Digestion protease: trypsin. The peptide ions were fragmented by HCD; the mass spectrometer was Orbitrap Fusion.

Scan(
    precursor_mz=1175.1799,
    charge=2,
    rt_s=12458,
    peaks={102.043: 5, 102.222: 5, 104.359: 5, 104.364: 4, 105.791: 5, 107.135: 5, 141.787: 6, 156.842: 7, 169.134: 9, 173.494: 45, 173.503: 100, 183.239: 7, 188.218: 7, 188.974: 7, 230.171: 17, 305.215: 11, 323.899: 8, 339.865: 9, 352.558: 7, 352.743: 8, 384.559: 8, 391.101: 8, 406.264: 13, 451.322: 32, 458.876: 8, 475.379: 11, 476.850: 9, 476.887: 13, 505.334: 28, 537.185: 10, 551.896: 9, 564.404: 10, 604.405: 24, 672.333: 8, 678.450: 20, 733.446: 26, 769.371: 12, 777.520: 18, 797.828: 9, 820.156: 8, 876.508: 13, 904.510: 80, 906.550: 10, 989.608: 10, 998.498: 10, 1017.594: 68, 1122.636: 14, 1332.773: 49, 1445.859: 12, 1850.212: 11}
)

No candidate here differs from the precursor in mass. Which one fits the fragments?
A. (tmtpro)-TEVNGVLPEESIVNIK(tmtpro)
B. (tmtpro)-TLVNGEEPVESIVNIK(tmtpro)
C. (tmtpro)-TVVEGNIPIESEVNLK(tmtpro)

Candidate C. Match counts for b and y ions: 9 for A, 5 for B and 13 for C.

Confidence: 99%
Fragment assignments: {"y1": 451.32, "y2": 564.40, "y3": 678.45, "y4": 777.52, "y7": 1122.64, "y9": 1332.77, "y10": 1445.86, "b1": 406.26, "b2": 505.33, "b3": 604.41, "b4": 733.45, "b6": 904.51, "b7": 1017.59, "intact tag": 305.22}